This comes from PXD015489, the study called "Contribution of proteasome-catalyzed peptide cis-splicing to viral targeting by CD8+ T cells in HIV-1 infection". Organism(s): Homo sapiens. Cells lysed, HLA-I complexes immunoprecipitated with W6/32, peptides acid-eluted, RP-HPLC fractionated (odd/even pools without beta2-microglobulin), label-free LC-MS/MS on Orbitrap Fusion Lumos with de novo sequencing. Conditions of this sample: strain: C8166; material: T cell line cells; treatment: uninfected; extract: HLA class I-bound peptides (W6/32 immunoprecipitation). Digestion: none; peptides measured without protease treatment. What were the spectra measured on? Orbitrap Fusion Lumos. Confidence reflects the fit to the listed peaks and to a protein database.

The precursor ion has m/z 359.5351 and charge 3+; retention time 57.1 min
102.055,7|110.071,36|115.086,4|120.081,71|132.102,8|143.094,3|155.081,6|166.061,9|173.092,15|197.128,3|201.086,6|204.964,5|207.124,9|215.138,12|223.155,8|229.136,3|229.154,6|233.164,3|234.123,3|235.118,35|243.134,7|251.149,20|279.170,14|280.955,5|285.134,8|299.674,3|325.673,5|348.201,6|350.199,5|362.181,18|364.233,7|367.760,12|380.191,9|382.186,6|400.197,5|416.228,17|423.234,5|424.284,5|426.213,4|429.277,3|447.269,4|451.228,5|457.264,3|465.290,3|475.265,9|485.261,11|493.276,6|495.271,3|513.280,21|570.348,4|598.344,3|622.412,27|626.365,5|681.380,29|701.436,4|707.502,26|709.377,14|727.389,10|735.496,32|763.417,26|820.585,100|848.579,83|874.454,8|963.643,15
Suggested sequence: AEIHLPHFI
Confidence in the match: 0.99
Could also be: none
Precursor error: +1.9 ppm | Share of listed intensity explained: 35% | Protein's organism: Homo sapiens
Fragment assignments:
- 132.102: y1
- 279.170: y2
- 416.228: y3
- 513.280: y4
- 626.365: y5
- 763.417: y6
- 201.086: b2
- 451.228: b4
- 495.271: y4-H2O
- 173.092: a2
- 423.234: a4
- 348.201: internal HLP
- 362.181: internal EIH-H2O
- 364.233: internal IHL
- 380.191: internal EIH
- 382.186: internal PHF
- 485.261: internal HLPH
- 493.276: internal EIHL
- 102.055: Imm-E
- 110.071: Imm-H
- 120.081: Imm-F